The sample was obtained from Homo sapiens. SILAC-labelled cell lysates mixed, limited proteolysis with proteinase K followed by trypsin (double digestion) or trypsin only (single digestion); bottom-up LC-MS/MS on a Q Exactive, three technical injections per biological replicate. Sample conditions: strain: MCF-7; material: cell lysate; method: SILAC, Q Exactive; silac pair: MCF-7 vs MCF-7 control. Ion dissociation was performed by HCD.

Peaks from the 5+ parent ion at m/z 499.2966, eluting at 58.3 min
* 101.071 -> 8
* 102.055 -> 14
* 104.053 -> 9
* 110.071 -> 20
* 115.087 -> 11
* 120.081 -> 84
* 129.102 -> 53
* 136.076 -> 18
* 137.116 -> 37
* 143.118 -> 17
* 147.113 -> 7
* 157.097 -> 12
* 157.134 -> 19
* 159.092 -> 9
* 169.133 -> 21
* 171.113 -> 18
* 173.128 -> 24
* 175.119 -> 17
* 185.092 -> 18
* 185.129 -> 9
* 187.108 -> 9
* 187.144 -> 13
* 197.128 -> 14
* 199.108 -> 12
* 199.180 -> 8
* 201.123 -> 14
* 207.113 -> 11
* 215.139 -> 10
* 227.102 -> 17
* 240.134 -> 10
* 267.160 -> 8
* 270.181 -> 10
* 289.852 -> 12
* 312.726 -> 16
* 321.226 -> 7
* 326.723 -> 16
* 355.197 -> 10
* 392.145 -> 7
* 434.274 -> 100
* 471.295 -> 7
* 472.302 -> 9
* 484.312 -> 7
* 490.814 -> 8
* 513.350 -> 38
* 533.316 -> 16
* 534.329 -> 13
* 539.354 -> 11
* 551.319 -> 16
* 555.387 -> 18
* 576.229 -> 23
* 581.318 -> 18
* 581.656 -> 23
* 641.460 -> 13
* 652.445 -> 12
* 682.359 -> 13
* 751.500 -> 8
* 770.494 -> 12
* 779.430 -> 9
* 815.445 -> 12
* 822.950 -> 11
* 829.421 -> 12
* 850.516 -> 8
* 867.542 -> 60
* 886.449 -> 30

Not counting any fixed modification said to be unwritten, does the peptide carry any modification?
No, nothing to report.

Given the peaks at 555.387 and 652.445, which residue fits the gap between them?
For a gap of 97.058, the match is proline (P), with residue mass 97.053.

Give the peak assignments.
* 175.12 = y1
* 513.35 = y4
* 321.23 = y5++
* 770.49 = y6
* 867.54 = y7
* 434.27 = y7++
* 289.85 = y7+++
* 490.81 = y8++
* 534.33 = y9++
* 779.43 = y13++
* 822.95 = y14++
* 581.32 = y15+++
* 555.39 = b5
* 652.45 = b6
* 326.72 = b6++
* 751.50 = b7
* 850.52 = y7-NH3
* 533.32 = b10-NH3++
* 157.10 = internal PS-CO
* 169.13 = internal PV-CO
* 173.13 = internal SI-CO
* 185.09 = internal PS
* 187.11 = internal VS
* 187.14 = internal TL-CO
* 197.13 = internal PV
* 199.11 = internal PE-CO
* 201.12 = internal SI
* 215.14 = internal TL
* 227.10 = internal PE
* 355.20 = internal PEK
* 392.15 = internal FED
* 576.23 = internal PSFED
* 102.06 = imm. E
* 120.08 = imm. F
* 581.66 = y15+++ isotope

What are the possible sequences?
VKTLLPVPSFEDVSIPEKPKLR
Confidence: 0.98
Lower-ranked matches: none

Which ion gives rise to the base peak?
The m/z 434.274 peak is y7++, meaning the last 7 residues (PEKPKLR), charge 2+.

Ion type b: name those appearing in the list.
b5, b6 and b7.

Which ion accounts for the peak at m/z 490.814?
The ion at m/z 490.814 is y8++, corresponding to the last 8 residues (IPEKPKLR), charge 2+.

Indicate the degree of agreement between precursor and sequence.
Theoretical m/z = 499.2956, thus error = +2.1 ppm.